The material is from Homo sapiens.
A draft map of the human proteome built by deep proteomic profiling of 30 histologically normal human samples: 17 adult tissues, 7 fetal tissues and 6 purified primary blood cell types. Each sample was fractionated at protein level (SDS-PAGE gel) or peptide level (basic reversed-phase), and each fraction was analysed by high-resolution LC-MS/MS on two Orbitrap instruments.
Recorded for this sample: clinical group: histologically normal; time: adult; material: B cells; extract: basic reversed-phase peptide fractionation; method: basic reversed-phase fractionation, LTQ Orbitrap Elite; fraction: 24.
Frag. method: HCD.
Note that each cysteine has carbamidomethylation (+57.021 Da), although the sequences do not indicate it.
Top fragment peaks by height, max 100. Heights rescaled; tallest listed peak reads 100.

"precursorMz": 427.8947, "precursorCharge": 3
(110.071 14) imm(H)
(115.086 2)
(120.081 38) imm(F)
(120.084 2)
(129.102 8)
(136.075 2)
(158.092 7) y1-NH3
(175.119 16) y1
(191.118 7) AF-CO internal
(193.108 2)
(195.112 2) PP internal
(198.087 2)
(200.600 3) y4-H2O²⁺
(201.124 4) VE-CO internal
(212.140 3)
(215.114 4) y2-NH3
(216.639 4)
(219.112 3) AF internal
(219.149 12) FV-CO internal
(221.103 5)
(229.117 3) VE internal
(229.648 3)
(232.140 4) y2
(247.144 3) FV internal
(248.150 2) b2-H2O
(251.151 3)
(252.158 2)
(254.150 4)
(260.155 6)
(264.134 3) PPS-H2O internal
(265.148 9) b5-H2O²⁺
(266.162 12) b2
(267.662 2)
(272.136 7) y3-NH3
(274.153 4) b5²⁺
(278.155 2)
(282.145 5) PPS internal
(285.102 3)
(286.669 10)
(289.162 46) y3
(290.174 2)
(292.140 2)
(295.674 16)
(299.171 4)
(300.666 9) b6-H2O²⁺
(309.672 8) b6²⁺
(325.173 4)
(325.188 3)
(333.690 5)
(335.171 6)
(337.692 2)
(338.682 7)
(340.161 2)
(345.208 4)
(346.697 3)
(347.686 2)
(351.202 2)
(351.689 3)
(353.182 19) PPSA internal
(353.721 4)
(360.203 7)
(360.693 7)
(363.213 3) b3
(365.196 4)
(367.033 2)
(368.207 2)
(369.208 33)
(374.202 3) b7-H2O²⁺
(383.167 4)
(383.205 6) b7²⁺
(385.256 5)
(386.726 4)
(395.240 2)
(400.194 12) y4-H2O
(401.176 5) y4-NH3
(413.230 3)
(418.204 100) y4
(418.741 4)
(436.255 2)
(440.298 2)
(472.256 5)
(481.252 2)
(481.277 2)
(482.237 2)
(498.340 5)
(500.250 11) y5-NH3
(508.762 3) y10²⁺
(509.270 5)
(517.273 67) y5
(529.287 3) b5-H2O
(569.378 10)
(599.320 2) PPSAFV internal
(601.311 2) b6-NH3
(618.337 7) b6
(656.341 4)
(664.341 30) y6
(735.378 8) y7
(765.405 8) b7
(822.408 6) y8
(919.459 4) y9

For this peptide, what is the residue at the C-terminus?
Arginine, symbol R.

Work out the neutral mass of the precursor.
Neutral mass: 1280.662 Da; formula: (m/z − 1.00728) × 3.

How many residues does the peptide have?
Residue count: 12.

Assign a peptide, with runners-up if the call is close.
HKPPSAFVEGGR
Assignment confidence: firm, 99%

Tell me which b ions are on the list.
b2, b3, b5, b6 and b7.